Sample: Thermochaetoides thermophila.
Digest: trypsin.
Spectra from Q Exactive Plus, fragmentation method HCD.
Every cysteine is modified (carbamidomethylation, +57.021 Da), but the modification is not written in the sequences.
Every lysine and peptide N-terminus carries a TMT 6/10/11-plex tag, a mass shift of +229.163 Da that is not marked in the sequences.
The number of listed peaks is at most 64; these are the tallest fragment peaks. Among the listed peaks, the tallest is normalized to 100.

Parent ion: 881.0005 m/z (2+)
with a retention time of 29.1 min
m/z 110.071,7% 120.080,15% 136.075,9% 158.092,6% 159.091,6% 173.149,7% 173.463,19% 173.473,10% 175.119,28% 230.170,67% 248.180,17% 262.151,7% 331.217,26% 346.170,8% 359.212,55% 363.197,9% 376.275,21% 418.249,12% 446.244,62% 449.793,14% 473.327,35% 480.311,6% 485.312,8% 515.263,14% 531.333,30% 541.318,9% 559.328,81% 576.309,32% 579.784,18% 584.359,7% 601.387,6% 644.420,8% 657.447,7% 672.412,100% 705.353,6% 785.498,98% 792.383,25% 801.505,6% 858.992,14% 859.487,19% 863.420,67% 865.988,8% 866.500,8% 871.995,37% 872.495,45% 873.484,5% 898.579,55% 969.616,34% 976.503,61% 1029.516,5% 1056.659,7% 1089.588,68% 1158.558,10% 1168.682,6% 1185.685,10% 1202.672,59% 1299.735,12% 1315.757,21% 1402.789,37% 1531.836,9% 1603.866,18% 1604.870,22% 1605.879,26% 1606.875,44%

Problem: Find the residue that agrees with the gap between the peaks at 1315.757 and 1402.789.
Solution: That is a gap of 87.032, so it matches serine (S) (residue mass 87.032).

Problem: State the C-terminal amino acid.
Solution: R, that is, arginine.

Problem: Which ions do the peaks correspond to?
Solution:
b4+ 672.412
b5+ 785.498
b3+ 559.328
y10+ 1089.588
cleaved tag 230.170
y8+ 863.420
b2+ 446.244
y9+ 976.503
y11+ 1202.672
b6+ 898.579
b1+ 359.212
prec-H2O++ iso1 872.495
y13+ 1402.789
prec-H2O++ 871.995
b7+ 969.616
y5+ 576.309
a3+ 531.333
y1+ 175.119
a1+ 331.217
y7+ 792.383
y12+ 1315.757
a2+ 418.249
b10+ 1299.735
b9+ 1185.685
y3+ 363.197
b3-H2O+ 541.318
a4+ 644.420
y3-NH3+ 346.170
y2+ 262.151
y6+ 705.353
y1-NH3+ 158.092

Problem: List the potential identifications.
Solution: ESIILIASENVTSR
Assignment confidence: high
Other candidates: -

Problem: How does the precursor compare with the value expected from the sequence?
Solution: The error is -1.0 ppm relative to the theoretical m/z of 881.0014.

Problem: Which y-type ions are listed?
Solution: y1, y2, y3, y5, y6, y7, y8, y9, y10, y11, y12 and y13.

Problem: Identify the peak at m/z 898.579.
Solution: That's b6+ at m/z 898.579, in other words the first 6 residues (ESIILI), charge 1+.

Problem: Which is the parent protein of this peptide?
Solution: Serine hydroxymethyltransferase (CTHT_0016310, G0S282, Chaetomium thermophilum), residues 45 to 58.